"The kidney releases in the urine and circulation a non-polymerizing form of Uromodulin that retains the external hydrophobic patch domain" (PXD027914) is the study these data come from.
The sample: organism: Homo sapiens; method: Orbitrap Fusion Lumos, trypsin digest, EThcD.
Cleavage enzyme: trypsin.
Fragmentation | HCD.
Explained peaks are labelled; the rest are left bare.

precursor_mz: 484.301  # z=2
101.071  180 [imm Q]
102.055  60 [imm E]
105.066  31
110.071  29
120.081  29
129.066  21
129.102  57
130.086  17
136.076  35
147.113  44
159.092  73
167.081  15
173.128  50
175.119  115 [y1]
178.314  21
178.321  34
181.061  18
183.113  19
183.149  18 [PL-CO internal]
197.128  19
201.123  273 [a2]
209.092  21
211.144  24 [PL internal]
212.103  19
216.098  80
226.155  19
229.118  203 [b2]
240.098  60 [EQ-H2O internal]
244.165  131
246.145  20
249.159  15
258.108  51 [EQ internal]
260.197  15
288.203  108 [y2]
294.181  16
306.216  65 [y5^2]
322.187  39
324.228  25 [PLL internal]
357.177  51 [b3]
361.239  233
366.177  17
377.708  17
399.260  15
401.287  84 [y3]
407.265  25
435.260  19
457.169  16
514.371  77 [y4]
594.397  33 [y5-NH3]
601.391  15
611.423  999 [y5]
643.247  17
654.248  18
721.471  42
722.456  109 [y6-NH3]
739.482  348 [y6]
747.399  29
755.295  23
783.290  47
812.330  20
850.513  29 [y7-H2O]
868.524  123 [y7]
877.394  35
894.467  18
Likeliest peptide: VEQPLLLR (almost certain, 99%)
Modified residues: none
Elemental formula: C44H78N12O12
Monoisotopic mass: 966.5862 Da
Share of listed intensity explained: 67%
Residues whose order the peaks leave open: none